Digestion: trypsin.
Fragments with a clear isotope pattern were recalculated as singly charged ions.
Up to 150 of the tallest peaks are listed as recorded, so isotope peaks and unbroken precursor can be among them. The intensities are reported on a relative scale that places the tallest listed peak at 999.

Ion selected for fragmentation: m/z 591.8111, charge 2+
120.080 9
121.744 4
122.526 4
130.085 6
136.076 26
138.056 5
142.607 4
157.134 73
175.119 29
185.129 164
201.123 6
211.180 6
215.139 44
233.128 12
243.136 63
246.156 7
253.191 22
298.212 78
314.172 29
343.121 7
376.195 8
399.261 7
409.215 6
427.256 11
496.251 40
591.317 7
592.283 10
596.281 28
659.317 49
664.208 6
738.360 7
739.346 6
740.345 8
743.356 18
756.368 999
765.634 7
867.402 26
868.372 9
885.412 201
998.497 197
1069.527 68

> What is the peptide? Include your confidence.
LALEPYSYAR
Match probability: 99%

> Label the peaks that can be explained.
136.076 (Imm-Y); 157.134 (a2); 175.119 (y1); 185.129 (b2); 215.139 (internal LE-28); 243.136 (internal LE); 246.156 (y2); 298.212 (b3); 314.172 (internal ALE); 399.261 (a4); 409.215 (y3); 427.256 (b4); 496.251 (y4); 659.317 (y5); 738.360 (y6-18); 739.346 (y6-17); 756.368 (y6); 867.402 (y7-18); 885.412 (y7); 998.497 (y8); 1069.527 (y9)

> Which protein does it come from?
Mediator of RNA polymerase II transcription subunit 13 (LOC118267287, A0A9R0F3S3, Spodoptera frugiperda), residues 1110 to 1119; it is shared, with other genes numbering 2.

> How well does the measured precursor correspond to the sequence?
The mass error is -0.4 ppm, as the calculated m/z is 591.8113.